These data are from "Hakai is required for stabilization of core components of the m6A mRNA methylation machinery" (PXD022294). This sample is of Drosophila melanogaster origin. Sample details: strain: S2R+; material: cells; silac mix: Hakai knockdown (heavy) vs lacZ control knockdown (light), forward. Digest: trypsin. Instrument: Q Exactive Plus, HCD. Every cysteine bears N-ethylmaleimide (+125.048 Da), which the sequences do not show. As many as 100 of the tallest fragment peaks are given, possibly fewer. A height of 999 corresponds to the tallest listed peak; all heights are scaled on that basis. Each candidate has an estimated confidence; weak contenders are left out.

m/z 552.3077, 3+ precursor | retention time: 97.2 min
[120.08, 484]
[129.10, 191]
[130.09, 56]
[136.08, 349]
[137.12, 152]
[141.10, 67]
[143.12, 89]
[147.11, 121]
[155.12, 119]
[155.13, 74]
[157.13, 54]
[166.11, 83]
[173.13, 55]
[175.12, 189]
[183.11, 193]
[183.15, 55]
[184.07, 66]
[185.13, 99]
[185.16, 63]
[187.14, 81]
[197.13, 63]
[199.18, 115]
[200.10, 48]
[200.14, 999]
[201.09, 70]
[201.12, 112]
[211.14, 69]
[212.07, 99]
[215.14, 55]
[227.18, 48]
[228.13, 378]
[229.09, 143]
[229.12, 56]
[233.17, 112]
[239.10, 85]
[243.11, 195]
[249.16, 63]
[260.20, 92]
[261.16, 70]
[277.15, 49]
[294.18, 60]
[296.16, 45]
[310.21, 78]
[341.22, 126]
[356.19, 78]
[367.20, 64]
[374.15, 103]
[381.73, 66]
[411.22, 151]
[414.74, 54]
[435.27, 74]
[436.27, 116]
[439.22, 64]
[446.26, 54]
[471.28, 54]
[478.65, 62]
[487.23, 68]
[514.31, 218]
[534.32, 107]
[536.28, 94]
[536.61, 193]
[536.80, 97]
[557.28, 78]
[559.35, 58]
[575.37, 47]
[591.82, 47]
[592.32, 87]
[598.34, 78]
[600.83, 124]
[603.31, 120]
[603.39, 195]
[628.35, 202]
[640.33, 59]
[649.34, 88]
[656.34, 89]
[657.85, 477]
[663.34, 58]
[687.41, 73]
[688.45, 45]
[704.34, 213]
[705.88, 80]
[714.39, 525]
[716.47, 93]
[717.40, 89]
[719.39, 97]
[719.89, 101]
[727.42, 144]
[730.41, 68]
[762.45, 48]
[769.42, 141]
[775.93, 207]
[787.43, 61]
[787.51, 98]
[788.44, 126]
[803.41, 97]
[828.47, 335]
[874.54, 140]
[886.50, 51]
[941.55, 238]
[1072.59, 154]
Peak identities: 175.12 = y1; 200.14 = a2; 228.13 = b2; 341.22 = b3; 356.19 = int. INQ; 374.15 = int. NQM; 414.74 = y7++; 471.28 = y8++; 487.23 = int. INQM; 514.31 = y4; 536.80 = y9++; 591.82 = y10-H2O++; 592.32 = y10-NH3++; 600.83 = y10++; 628.35 = y5; 649.34 = y11-NH3++; 657.85 = y11++; 705.88 = y12-NH3++; 714.39 = y12++; 727.42 = y6; 828.47 = y7; 941.55 = y8; 1072.59 = y9
Best candidate: NLINQMLTVNPNKR [near certain, 99%]
PTMs: none
Elemental formula: C70H123N23O21S
Mass error: +1.7 ppm
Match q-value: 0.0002